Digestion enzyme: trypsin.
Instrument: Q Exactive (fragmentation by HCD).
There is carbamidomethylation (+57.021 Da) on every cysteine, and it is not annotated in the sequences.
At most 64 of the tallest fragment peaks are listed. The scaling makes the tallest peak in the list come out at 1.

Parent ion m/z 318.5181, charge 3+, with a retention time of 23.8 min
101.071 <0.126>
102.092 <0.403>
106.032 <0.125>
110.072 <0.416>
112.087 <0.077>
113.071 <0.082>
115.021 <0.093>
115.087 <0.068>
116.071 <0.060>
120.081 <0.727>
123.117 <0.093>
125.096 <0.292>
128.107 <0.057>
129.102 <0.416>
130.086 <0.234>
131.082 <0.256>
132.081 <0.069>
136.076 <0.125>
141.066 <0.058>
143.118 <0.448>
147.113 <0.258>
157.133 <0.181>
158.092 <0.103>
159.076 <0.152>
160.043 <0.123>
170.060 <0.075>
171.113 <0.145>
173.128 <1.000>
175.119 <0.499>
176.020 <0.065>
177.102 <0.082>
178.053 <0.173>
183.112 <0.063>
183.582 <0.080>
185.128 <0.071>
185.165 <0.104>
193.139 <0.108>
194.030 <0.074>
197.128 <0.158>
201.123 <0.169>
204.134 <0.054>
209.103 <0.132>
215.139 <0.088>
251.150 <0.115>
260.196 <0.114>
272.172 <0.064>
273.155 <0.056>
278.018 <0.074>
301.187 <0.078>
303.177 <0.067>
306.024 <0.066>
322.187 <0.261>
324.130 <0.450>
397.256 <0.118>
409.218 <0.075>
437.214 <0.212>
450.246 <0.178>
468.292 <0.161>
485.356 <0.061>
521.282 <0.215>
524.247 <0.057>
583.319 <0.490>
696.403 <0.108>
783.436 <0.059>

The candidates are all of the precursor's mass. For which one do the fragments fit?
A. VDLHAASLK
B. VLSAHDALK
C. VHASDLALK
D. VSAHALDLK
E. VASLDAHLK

Final answer: E, VASLDAHLK. Count the b and y ions that match: 2 for A, 3 for B, 2 for C, 3 for D and 8 for E.

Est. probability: 99%
Peak assignments: 110.072 immonium H; 129.102 y1-H2O; 130.086 y1-NH3; 143.118 a2; 147.113 y1; 171.113 b2; 260.196 y2; 322.187 int(AHL); 324.130 int(DAH); 397.256 y3; 437.214 int(LDAH); 468.292 y4; 583.319 y5; 696.403 y6; 783.436 y7